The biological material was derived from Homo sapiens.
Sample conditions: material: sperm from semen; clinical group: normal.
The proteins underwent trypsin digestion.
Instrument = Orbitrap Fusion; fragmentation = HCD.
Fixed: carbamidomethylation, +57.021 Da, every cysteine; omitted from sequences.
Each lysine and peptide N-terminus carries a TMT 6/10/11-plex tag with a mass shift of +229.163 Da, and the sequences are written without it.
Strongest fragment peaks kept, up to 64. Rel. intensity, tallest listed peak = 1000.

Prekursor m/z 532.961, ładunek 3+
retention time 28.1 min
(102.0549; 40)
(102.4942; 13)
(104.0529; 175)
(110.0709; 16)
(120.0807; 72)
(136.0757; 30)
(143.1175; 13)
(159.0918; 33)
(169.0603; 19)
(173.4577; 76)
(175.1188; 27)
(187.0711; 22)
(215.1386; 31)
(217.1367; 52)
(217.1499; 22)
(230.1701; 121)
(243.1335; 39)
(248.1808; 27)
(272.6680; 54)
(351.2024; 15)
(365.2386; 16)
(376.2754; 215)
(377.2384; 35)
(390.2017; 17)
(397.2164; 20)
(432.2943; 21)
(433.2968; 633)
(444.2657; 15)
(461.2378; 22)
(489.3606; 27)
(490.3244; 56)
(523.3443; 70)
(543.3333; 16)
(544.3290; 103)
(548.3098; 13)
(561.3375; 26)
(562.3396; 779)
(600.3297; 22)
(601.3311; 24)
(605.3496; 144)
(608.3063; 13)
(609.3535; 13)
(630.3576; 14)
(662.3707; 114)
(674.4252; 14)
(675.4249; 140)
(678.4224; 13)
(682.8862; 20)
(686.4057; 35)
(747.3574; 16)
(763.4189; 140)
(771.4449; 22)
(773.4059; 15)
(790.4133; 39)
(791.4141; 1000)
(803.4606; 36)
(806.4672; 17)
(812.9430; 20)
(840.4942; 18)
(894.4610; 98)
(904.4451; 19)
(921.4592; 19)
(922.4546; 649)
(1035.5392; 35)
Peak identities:
376.2754 → y1
433.2968 → y2
217.1499 → y2^2
562.3396 → y3
675.4249 → y4
806.4672 → y5
377.2384 → b1
490.3244 → b2
605.3496 → b3
662.3707 → b4
791.4141 → b5
922.4546 → b6
1035.5392 → b7
544.3290 → y3-H2O
272.6680 → y3-H2O^2
773.4059 → b5-H2O
904.4451 → b6-H2O
763.4189 → a5
894.4610 → a6
169.0603 → internal GE-H2O
187.0711 → internal GE
215.1386 → internal IE-CO
243.1335 → internal IE
102.0549 → imm(E)
104.0529 → imm(M)
120.0807 → imm(F)
230.1701 → cleaved tag
Best hit: FIDGEMIEGK 0.99
PTMs: only the fixed ones
Chemical formula: C66[13C]8H119N13[15N]2O21S
Monoisotopic mass: 1595.8635 Da
Share of listed intensity explained: 84%
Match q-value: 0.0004
Source protein: Histone-lysine N-methyltransferase SETD7 (SETD7, Q8WTS6)
Stretches of unproven order: none